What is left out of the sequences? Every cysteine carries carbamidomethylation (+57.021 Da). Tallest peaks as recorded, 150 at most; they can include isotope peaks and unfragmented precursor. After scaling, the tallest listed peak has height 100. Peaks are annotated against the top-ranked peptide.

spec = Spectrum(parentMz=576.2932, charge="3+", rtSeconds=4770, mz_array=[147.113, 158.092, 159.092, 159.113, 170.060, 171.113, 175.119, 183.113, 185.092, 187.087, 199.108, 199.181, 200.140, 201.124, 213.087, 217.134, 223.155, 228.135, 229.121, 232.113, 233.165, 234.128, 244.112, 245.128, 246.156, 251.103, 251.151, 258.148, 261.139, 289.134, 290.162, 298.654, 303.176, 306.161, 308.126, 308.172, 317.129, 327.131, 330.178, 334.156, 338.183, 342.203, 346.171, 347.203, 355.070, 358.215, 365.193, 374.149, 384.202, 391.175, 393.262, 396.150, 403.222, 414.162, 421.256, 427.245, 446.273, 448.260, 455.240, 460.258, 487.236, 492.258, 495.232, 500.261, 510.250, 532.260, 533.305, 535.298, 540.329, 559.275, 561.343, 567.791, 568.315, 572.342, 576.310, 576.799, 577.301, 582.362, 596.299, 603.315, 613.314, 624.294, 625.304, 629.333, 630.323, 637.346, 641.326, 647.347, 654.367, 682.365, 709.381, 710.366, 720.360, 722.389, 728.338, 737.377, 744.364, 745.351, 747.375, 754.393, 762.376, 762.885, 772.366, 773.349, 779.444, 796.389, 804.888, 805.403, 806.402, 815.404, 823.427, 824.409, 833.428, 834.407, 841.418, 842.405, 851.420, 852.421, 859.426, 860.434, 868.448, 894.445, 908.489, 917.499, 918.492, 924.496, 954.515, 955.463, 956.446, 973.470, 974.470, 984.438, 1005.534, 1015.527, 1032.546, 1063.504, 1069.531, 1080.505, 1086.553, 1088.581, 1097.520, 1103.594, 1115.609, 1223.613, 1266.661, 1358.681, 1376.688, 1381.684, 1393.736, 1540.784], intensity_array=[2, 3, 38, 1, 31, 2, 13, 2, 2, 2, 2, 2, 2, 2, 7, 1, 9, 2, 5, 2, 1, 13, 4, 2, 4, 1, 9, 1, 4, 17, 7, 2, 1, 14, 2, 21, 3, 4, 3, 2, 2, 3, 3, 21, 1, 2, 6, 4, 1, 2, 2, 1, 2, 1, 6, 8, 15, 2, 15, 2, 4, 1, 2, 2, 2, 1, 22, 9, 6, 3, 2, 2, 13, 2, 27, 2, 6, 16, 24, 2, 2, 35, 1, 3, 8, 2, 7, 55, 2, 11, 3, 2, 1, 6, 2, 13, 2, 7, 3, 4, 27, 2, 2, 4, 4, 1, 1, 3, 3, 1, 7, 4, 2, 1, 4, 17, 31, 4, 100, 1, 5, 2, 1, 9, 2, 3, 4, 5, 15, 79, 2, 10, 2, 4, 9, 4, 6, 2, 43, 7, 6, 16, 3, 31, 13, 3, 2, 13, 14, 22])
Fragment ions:
  158.092 y1-NH3+
  159.092 immonium W
  171.113 int(GI)
  175.119 y1+
  183.113 int(VT-H2O)
  185.092 int(PD-CO)
  200.140 int(IN-CO)
  201.124 int(VT)
  213.087 int(PD)
  223.155 int(IH-CO)
  228.135 int(IN)
  246.156 y2+
  251.151 int(IH)
  258.148 y5-H2O++
  306.161 a2+
  308.172 int(GIH)
  327.131 int(NPD)
  330.178 y3-NH3+
  334.156 b2+
  347.203 y3+
  365.193 int(HIN)
  391.175 b3+
  414.162 int(PDNS)
  421.256 int(GIHI)
  446.273 y4+
  455.240 int(FGIH)
  487.236 y9++
  533.305 y5+
  629.333 y6-H2O+
  630.323 y6-NH3+
  641.326 b5+
  647.347 y6+
  744.364 y7-H2O+
  745.351 y7-NH3+
  762.376 y7+
  841.418 y8-H2O+
  842.405 y8-NH3+
  851.420 b7-NH3+
  852.421 b7-NH3+ isotope
  859.426 y8+
  860.434 y8+ isotope
  868.448 b7+
  955.463 y9-H2O+
  956.446 y9-NH3+
  973.470 y9+
  974.470 y9+ isotope
  1063.504 b9-NH3+
  1069.531 y10-NH3+
  1086.553 y10+
  1223.613 y11+
  1376.688 y13-NH3+
  1540.784 y14+
Best match: WFGIHINPDNSVTAR (0.99)
Molecular formula: C78H115N23O22; Calculated monoisotopic mass: 1725.8587 Da; Precursor mass error: -0.5 ppm; Matched intensity: 58%; Observed mass: 1725.858 Da; Order not fixed by the main ion series: none

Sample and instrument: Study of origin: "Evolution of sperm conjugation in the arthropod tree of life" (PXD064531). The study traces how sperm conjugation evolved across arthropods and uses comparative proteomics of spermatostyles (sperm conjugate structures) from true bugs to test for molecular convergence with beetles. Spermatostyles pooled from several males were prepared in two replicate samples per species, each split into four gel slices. The sample: organism: Cuerna striata; material: spermatostyles (pooled from several males); extract: SDS-PAGE gel slice, in-gel tryptic digest; fraction: gel slice 3. Enzyme: trypsin. The instrument was Orbitrap Fusion Lumos.